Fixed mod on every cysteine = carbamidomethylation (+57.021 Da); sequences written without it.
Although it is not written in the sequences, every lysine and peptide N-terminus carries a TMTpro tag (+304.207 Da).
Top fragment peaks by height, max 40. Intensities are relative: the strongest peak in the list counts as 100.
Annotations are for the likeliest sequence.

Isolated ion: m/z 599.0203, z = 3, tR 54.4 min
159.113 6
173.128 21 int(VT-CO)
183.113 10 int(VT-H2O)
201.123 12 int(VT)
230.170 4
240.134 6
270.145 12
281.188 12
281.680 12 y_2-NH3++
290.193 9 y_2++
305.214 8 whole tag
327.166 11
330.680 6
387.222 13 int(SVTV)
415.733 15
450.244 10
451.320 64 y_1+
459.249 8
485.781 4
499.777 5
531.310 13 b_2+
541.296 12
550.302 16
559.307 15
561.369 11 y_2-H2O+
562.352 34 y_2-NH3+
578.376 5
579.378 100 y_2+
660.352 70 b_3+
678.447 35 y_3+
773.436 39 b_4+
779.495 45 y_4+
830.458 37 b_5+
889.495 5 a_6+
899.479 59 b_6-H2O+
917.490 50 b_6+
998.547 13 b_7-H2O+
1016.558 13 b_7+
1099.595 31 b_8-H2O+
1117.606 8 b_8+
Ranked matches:
- PEELGSVTVQK [0.99]
Calculated mass: 1794.0384 Da; Error: +0.4 ppm; Backbone bonds with an ion: 9 of 10; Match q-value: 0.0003; Protein: Mitochondrial carrier homolog 2 (Mtch2, Q791V5); Location: 101-111; Taxon: Mus musculus; Observed mass: 1794.039 Da; Residues the ladder does not order: P1-E2

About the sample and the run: The biological material was derived from Mus musculus. The sample: extract: streptavidin-enriched biotinylated proteins; fraction: fraction 5. The digesting enzyme was trypsin. For these spectra the fragmentation method was HCD.